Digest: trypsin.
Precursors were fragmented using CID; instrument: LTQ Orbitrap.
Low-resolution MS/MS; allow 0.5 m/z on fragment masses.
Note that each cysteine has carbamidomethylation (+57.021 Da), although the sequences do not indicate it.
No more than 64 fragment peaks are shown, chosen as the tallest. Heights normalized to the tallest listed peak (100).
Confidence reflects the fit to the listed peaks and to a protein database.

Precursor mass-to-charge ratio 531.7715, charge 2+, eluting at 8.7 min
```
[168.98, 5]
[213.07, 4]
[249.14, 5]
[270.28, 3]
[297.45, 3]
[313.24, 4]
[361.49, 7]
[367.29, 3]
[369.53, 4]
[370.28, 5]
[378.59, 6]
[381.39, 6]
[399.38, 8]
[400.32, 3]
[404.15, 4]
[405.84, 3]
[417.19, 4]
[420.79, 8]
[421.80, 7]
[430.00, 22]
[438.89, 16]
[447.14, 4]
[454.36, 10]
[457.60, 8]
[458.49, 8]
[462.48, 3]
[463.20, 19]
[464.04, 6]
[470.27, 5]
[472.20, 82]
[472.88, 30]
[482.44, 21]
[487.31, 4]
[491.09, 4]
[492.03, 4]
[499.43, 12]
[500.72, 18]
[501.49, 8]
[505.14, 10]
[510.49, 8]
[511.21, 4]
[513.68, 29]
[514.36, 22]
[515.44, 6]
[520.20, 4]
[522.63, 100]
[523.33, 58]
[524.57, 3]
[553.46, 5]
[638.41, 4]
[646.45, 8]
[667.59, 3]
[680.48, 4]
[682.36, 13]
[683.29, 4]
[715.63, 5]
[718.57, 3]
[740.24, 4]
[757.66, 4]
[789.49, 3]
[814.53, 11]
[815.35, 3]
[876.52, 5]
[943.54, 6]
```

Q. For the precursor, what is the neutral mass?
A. 1061.528 Da, obtained as 2 × (m/z − 1.00728).

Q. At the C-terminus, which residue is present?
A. T, threonine.

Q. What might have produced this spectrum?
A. VSTQHEK[Label:2H(4)]ET - 99%

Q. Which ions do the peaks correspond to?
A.
| m/z | ion |
|---|---|
| 249.14 | y2 |
| 270.28 | b3-18 |
| 381.39 | y3 |
| 430.00 | y7-18(2+) |
| 438.89 | y7(2+) |
| 472.20 | b8(2+) |
| 482.44 | y8(2+) |
| 510.49 | y4 |
| 522.63 | prec-18(2+) |
| 553.46 | b5 |
| 682.36 | b6 |
| 683.29 | b6 iso1 |
| 814.53 | b7 |
| 815.35 | b7 iso1 |
| 876.52 | y7 |
| 943.54 | b8 |

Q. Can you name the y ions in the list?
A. y2, y3, y4, y7 and y8.

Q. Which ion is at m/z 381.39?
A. m/z 381.39 = y3; the last 3 residues (KET), charge 1+.